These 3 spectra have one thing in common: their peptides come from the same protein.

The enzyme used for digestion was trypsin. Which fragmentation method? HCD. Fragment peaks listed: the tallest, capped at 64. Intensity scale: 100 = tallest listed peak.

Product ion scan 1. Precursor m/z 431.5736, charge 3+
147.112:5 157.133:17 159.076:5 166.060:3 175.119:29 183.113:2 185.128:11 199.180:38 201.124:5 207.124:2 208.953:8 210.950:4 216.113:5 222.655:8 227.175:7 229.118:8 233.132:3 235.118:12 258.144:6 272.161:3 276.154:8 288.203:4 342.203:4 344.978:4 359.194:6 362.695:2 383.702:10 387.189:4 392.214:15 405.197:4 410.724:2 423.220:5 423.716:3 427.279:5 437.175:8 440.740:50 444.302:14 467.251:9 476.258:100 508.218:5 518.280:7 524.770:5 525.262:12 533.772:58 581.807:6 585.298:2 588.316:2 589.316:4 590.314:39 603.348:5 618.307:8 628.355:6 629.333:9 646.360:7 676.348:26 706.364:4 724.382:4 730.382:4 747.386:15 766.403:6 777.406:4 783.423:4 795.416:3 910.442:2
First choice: ILDAPHSDLRR (secure)
Ions assigned:
| m/z | ion |
|---|---|
| 175.119 | y1 |
| 444.302 | y3 |
| 222.655 | y3^2 |
| 646.360 | y5 |
| 783.423 | y6 |
| 392.214 | y6^2 |
| 440.740 | y7^2 |
| 476.258 | y8^2 |
| 533.772 | y9^2 |
| 590.314 | y10^2 |
| 227.175 | b2 |
| 342.203 | b3 |
| 427.279 | y3-NH3 |
| 628.355 | y5-H2O |
| 383.702 | y6-NH3^2 |
| 467.251 | y8-H2O^2 |
| 524.770 | y9-H2O^2 |
| 525.262 | y9-NH3^2 |
| 629.333 | b6-H2O |
| 199.180 | a2 |
| 201.124 | internal-LD-CO |
| 207.124 | internal-PH-CO |
| 229.118 | internal-LD |
| 235.118 | internal-PH |
| 437.175 | internal-PHSD |
| 706.364 | internal-PHSDLR |

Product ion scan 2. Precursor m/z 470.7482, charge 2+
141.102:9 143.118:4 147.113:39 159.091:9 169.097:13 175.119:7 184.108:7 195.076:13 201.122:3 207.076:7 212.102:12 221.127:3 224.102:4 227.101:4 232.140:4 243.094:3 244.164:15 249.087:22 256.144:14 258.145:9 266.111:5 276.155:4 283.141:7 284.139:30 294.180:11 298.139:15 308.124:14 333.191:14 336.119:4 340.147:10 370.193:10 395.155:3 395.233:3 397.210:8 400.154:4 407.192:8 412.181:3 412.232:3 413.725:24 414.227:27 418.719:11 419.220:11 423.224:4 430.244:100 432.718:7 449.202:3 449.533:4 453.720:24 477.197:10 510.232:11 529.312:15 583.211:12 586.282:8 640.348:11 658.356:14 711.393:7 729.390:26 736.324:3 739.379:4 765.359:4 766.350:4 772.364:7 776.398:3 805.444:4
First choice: NPAEVPWK (secure)
Ions assigned:
| m/z | ion |
|---|---|
| 147.113 | y1 |
| 333.191 | y2 |
| 430.244 | y3 |
| 529.312 | y4 |
| 658.356 | y5 |
| 729.390 | y6 |
| 413.725 | y7^2 |
| 212.102 | b2 |
| 283.141 | b3 |
| 412.181 | b4 |
| 412.232 | y3-H2O |
| 640.348 | y5-H2O |
| 195.076 | b2-NH3 |
| 266.111 | b3-NH3 |
| 395.155 | b4-NH3 |
| 184.108 | a2 |
| 141.102 | internal-PA-CO |
| 169.097 | internal-PA |
| 256.144 | internal-PW-CO |
| 284.139 | internal-PW |
| 298.139 | internal-PAE |
| 397.210 | internal-PAEV |
| 159.091 | W immonium |

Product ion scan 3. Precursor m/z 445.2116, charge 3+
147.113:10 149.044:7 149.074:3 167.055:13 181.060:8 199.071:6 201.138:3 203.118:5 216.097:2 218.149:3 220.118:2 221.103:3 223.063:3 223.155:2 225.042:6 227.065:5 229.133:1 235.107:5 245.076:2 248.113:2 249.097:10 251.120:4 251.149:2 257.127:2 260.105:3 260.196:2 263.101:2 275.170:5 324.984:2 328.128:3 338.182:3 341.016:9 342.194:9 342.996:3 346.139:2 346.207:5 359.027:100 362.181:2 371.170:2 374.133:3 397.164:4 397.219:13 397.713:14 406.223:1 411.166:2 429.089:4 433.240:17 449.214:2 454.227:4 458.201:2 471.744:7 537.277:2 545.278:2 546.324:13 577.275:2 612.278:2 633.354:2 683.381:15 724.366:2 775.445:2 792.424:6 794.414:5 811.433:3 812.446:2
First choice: EDFMQHISAGAK (secure)
Ions assigned:
| m/z | ion |
|---|---|
| 147.113 | y1 |
| 218.149 | y2 |
| 275.170 | y3 |
| 346.207 | y4 |
| 433.240 | y5 |
| 546.324 | y6 |
| 683.381 | y7 |
| 342.194 | y7^2 |
| 811.433 | y8 |
| 406.223 | y8^2 |
| 471.744 | y9^2 |
| 545.278 | y10^2 |
| 245.076 | b2 |
| 794.414 | y8-NH3 |
| 397.219 | y8-H2O^2 |
| 397.713 | y8-NH3^2 |
| 227.065 | b2-H2O |
| 374.133 | b3-H2O |
| 216.097 | internal-SAG |
| 338.182 | internal-HIS |
| 397.164 | internal-MQH |

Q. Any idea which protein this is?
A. Glyceraldehyde-3-phosphate dehydrogenase (B9G79_13380, A0A1Z3NAJ6, Bdellovibrio bacteriovorus).

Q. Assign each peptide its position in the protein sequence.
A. NPAEVPWK (78-85), EDFMQHISAGAK (103-114), ILDAPHSDLRR (187-197).

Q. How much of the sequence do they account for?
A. A total of 31 of 335 residues (9%).